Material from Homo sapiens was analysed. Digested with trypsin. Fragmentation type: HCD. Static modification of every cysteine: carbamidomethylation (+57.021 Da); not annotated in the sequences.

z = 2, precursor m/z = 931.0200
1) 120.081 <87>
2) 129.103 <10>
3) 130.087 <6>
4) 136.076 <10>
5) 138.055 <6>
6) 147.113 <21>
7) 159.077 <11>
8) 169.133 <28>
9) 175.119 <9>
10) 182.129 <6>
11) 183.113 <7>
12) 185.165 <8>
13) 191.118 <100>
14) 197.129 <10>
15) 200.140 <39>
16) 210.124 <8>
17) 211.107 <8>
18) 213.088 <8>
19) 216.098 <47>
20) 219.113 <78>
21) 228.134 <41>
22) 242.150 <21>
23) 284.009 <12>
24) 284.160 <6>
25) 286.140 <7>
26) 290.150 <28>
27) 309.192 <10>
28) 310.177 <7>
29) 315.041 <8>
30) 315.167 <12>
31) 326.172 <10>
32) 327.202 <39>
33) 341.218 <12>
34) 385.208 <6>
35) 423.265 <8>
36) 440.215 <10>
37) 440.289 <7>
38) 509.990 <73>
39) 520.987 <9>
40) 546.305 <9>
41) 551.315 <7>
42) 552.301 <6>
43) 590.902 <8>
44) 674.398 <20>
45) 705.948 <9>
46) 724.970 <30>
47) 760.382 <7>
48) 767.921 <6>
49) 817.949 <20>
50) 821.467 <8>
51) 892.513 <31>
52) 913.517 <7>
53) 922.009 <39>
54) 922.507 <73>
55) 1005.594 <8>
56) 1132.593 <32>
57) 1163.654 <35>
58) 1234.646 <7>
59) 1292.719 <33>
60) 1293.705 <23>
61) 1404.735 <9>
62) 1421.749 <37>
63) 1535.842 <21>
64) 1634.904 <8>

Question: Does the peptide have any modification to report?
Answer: The answer is no.

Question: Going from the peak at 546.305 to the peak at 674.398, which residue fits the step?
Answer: Gap 128.093: lysine (K), residue mass 128.095.

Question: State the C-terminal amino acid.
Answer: It is lysine (K).

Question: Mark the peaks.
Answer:
* 147.113 = y1
* 546.305 = y4
* 674.398 = y5
* 821.467 = y6
* 892.513 = y7
* 1005.594 = y8
* 1163.654 = y10
* 1292.719 = y11
* 1421.749 = y12
* 767.921 = y13^2
* 228.134 = b2
* 327.202 = b3
* 440.289 = b4
* 129.103 = y1-18
* 130.087 = y1-17
* 1404.735 = y12-17
* 210.124 = b2-18
* 211.107 = b2-17
* 309.192 = b3-18
* 310.177 = b3-17
* 423.265 = b4-17
* 551.315 = b5-18
* 552.301 = b5-17
* 200.140 = a2
* 922.009 = precursor-18^2
* 922.507 = precursor-17^2
* 159.077 = int GT
* 191.118 = int AF-28
* 219.113 = int AF
* 120.081 = immonium F

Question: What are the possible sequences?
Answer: QVVLEEGTIAFKNWVK (confidence 90%)

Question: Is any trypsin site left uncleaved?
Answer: Yes; the enzyme missed 1, after K12.

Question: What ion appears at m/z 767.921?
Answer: The annotation at m/z 767.921 is y13^2, which stands for the last 13 residues (LEEGTIAFKNWVK), charge 2+.

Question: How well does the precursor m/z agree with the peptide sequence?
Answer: Since the calculated m/z is 931.0145, the error works out to +5.9 ppm.

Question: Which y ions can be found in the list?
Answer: y1, y4, y5, y6, y7, y8, y10, y11, y12 and y13.